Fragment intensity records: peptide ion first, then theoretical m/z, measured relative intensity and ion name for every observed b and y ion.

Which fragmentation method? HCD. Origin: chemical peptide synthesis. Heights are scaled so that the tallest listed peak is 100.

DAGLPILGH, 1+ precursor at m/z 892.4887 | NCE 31
156.0768 27 y1
187.0713 3 b2
213.0982 40 y2
244.0928 27 b3
326.1823 54 y3
357.1768 17 b4
439.2664 8 y4
454.2296 21 b5
536.3191 100 y5
567.3137 16 b6
649.4032 4 y6
680.3978 5 b7
706.4246 5 y7
737.4192 5 b8
777.4617 6 y8

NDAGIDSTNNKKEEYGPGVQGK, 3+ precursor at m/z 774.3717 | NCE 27
204.1343 8 y2
230.0771 65 b2
301.1143 35 b3
332.1928 8 y3
358.1357 31 b4
471.2198 12 b5
585.3355 8 y6
586.2467 4 b6
596.3038 4 y11++
642.3569 15 y7
694.3260 4 b13++
758.8474 8 b14++
805.4203 12 y8
824.9181 8 y15++
840.3790 4 b15++
868.4341 31 y16++
925.9476 88 y17++
934.4629 4 y9
982.4896 23 y18++
1011.0004 100 y19++
1046.5189 54 y20++
1063.5055 8 y10
1104.0323 4 y21++

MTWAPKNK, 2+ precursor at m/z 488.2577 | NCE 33
147.1128 26 y1
233.0954 22 b2
243.6554 1 y4++
261.1557 21 y2
279.1739 1 y5++
372.2136 14 y6++
389.2507 8 y3
419.1747 4 b3
422.7374 14 y7++
486.3035 100 y4
490.2119 1 b4
557.3406 43 y5
743.4199 38 y6
829.4025 2 b7
844.4676 18 y7

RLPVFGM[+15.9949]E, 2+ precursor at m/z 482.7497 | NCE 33
148.0604 23 y1
270.1924 19 b2
295.0958 19 y2
307.1947 4 b5++
335.7054 9 b6++
352.1173 13 y3
466.3136 69 b4
499.1857 6 y4
613.3820 43 b5
670.4035 100 b6
695.3069 4 y6
817.4389 16 b7

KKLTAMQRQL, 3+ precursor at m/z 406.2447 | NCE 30
129.1022 24 b2++
132.1019 9 y1
257.1972 4 b2
260.1605 2 y2
271.6867 3 b5++
272.6637 2 y4++
337.2069 5 b6++
338.1840 10 y5++
370.2813 3 b3
373.7025 1 y6++
401.2362 5 b7++
416.2616 31 y3
471.3289 3 b4
479.2867 7 b8++
542.3661 16 b5
543.3160 9 b9++
544.3202 100 y4
544.8159 6 y9++
673.4066 2 b6
675.3607 29 y5
746.3978 5 y6
847.4454 2 y7

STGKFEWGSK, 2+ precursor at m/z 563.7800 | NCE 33
147.1128 21 y1
189.0870 20 b2
234.1448 19 y2
291.1663 31 y3
374.2034 4 b4
441.2294 14 y7++
469.7402 39 y8++
477.2456 53 y4
520.2640 32 y9++
521.2719 8 b5
606.2882 29 y5
650.3144 9 b6
753.3566 100 y6
836.3937 3 b7
881.4516 13 y7
893.4152 6 b8
938.4730 67 y8
980.4472 3 b9
1039.5208 4 y9

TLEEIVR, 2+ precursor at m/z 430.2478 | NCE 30
175.1190 9 y1
215.1390 18 b2
274.1874 4 y2
344.1816 1 b3
387.2714 9 y3
516.3140 22 y4
645.3566 100 y5
758.4407 7 y6

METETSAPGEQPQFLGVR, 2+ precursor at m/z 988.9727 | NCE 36
175.1190 13 y1
261.0904 17 b2
274.1874 2 y2
331.2088 10 y3
362.1380 9 b3
444.2929 8 y4
491.1806 1 b4
591.3613 7 y5
816.4727 36 y7
944.5312 14 y8
1073.5739 5 y9
1130.5953 5 y10
1227.6481 100 y11
1298.6852 14 y12
1385.7172 13 y13
1486.7649 8 y14

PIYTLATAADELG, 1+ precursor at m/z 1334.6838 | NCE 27
211.1441 10 b2
374.2074 31 b3
475.2551 47 b4
588.3392 49 b5
659.3763 100 b6
676.3148 8 y7
747.3519 9 y8
760.4240 57 b7
831.4611 53 b8
860.4360 4 y9
902.4982 47 b9
1017.5251 57 b10
1146.5677 87 b11
1259.6519 46 b12

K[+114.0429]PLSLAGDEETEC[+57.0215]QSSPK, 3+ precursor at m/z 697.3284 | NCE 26
147.1128 7 y1
244.1656 48 y2
327.2027 1 b5++
331.1976 35 y3
340.1979 5 b2
353.6631 8 y6++
362.7213 4 b6++
391.2320 1 b7++
418.2296 24 y4
448.7455 16 b8++
453.2820 13 b3
468.7082 25 y8++
513.2667 21 b9++
533.2295 4 y9++
540.3140 8 b4
546.2882 19 y5
577.7880 27 b10++
597.7508 3 y10++
628.3119 16 b11++
653.3981 29 b5
692.8332 10 b12++
706.3188 78 y6
719.2936 2 y13++
724.4352 39 b6
772.8485 5 b13++
781.4567 19 b7
819.3516 3 y15++
835.3615 69 y7
836.8778 3 b14++
880.3938 6 b15++
896.4836 38 b8
923.9098 3 b16++
924.4200 4 y17++
936.4091 100 y8
1025.5262 33 b9
1065.4517 36 y9
1154.5688 23 b10
1194.4943 8 y10
1255.6165 5 b11
1309.5212 2 y11
1366.5427 3 y12
1384.6591 4 b12

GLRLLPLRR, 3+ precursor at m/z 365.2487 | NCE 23
171.1128 8 b2
175.1190 71 y1
271.1821 49 y4++
277.1947 15 b5++
325.7210 17 b6++
327.2139 15 b3
327.7241 11 y5++
331.2201 10 y2
384.2661 48 y6++
440.2980 36 b4
444.3041 11 y3
460.3136 100 b8++
541.3569 30 y4
553.3820 46 b5
763.5189 4 b7

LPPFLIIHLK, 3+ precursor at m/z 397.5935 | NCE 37
147.1128 29 y1
199.1315 6 y3++
211.1441 24 b2
255.6736 2 y4++
260.1969 47 y2
308.1969 7 b3
397.2558 100 y3
442.2918 2 y7++
455.2653 70 b4
466.2918 4 b8++
490.8182 5 y8++
510.3398 47 y4
568.3494 39 b5
623.4239 32 y5
681.4334 14 b6
736.5080 32 y6
883.5764 22 y7
980.6292 2 y8

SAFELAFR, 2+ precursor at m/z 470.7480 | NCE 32
159.0764 29 b2
175.1190 20 y1
253.6579 1 y4++
306.1448 13 b3
322.1874 12 y2
391.7134 4 y6++
393.2245 41 y3
435.1874 3 b4
506.3085 100 y4
635.3511 81 y5
782.4196 80 y6
853.4567 3 y7